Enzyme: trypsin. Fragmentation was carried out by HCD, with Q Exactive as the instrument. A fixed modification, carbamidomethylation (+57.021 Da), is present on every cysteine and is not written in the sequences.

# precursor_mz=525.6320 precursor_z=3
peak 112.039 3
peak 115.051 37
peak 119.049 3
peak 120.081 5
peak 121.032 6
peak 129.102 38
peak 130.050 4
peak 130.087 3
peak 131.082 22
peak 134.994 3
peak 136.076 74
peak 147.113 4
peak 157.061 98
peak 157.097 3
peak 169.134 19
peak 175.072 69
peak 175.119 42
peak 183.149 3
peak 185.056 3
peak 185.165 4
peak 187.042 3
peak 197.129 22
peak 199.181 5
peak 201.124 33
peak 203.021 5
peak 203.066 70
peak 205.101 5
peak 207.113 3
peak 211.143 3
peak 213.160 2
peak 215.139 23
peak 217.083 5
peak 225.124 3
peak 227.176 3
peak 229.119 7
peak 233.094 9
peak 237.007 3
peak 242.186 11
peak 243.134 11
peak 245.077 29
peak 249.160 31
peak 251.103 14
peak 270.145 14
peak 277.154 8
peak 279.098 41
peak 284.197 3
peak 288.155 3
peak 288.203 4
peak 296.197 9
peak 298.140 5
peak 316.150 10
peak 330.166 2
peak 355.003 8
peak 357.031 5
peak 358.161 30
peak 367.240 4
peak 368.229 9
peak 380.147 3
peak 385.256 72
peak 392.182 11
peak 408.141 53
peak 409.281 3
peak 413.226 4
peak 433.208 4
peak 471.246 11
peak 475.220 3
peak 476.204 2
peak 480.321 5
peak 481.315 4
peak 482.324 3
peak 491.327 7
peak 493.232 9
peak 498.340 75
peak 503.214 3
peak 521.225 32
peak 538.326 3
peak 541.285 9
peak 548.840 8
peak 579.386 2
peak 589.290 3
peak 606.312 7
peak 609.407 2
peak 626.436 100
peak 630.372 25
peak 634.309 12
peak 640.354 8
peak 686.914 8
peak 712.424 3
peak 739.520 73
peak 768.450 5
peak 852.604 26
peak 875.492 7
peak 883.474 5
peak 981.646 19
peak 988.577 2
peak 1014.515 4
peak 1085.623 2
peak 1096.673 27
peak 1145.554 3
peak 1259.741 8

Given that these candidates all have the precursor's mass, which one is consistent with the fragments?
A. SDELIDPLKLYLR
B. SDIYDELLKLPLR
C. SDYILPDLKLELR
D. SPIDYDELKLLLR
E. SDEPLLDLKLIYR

Select B (SDIYDELLKLPLR).

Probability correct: 99%
Peaks accounted for:
y1	175.119
y2	288.203
y3	385.256
y4	498.340
y5	626.436
y6	739.520
y7	852.604
y8	981.646
y8++	491.327
y9	1096.673
y9++	548.840
y10	1259.741
y10++	630.372
y11++	686.914
b2	203.066
b3	316.150
y3-NH3	368.229
y4-NH3	481.315
y5-NH3	609.407
y8-H2O++	482.324
b2-H2O	185.056
b3-H2O	298.140
a2	175.072
a3	288.155
int. LP-CO	183.149
int. LL-CO	199.181
int. DI-CO	201.124
int. LP	211.143
int. EL-CO	215.139
int. DE-CO	217.083
int. EL-H2O	225.124
int. LL	227.176
int. DI	229.119
int. LK	242.186
int. EL	243.134
int. DE	245.077
int. IY-CO	249.160
int. YD-CO	251.103
int. IY	277.154
int. YD	279.098
int. DEL	358.161
int. DIY	392.182
int. YDE	408.141
int. DELL	471.246
int. IYDE	521.225
Imm-Y	136.076